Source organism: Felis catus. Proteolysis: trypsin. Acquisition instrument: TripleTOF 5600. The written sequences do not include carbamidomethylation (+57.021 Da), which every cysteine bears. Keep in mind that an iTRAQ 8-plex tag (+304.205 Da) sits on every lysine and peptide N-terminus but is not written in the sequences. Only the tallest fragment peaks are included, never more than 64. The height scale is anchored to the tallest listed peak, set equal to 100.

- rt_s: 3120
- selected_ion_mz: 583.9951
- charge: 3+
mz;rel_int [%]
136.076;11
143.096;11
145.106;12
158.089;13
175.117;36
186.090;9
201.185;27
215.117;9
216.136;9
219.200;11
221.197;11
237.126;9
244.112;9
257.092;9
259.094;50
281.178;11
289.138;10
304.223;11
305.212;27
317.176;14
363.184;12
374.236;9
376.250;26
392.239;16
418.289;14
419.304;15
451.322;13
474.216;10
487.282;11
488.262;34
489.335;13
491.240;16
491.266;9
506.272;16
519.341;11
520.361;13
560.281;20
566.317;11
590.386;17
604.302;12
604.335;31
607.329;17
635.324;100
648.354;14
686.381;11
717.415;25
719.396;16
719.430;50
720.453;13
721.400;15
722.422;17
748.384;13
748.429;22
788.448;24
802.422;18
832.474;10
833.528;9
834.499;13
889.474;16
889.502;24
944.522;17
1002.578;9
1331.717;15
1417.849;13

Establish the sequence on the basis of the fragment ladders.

For the precursor at m/z 583.9951 in charge state 3+, the neutral mass is 1748.963 Da.

y ions in order from the C-terminus, measured from water plus a proton (19.018):
y1 175.117: +156.099 = R
y3 363.184: +188.067 = possibly G + M, or S + T (order not shown)
y4 491.240: +128.056 = Q
y5 604.335: +113.095 = L/I
y6 717.415: +113.080 = L/I
y7 788.448: +71.033 = A
y8 889.502: +101.054 = T
y9 1002.578: +113.076 = L/I
Whole peptide (MH+) minus the last y ion: 747.39 = an open gap

From a start of one proton (1.007), the b ions read from the N-terminal end:
b1 392.239: +391.232 = S with the terminal +304.21
b3 635.324: +243.085 = possibly D + Q, or E + N, or G + W (order not shown)

Between the cleavages of b 635.324 and y 1002.578, by the precursor mass: 113.08 = L/I

Sequence with mass gaps: S(243.085 Da)LLTALLQ(188.067 Da)R. L is written for L/I.

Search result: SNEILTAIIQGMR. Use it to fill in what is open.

243.085 = NE (calculated 243.086)
188.067 = GM (calculated 188.062)
Total: 1748.976 Da calculated, 1748.963 Da from the precursor.

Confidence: 0.99
Explained peaks:
y1+: 175.117
y2-NH3+: 289.138
cleaved tag: 305.212
y3+: 363.184
b1+: 392.239
y4-NH3+: 474.216
y4+: 491.240
y5+: 604.335
a3+: 607.329
b3+: 635.324
y6+: 717.415
b4+: 748.429
y7+: 788.448
y8+: 889.502
b6-H2O+: 944.522
y9+: 1002.578